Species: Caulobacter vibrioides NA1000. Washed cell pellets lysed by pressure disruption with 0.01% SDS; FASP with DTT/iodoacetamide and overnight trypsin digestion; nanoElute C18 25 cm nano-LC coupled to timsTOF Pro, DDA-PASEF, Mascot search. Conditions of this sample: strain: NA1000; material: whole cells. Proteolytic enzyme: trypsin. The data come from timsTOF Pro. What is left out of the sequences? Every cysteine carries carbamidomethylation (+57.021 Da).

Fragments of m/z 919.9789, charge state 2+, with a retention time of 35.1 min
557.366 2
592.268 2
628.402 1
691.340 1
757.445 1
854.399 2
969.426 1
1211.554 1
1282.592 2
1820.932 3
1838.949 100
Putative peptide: KTLTLAEIDYVSGGSER
ID confidence: high
Not ruled out: nothing close
Precursor mass error: +0.6 ppm | Share of listed intensity explained: 98% | Bonds covered: 7 of 16 | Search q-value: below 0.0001 | Source protein: Killing protein CdzD (cdzD, A0A0H3J1I9) | Organism: Caulobacter vibrioides
Peak labels:
557.37 → b5
592.27 → y6
628.40 → b6
691.34 → y7
757.45 → b7
854.40 → y8
969.43 → y9
1211.55 → y11
1282.59 → y12
1838.95 → precursor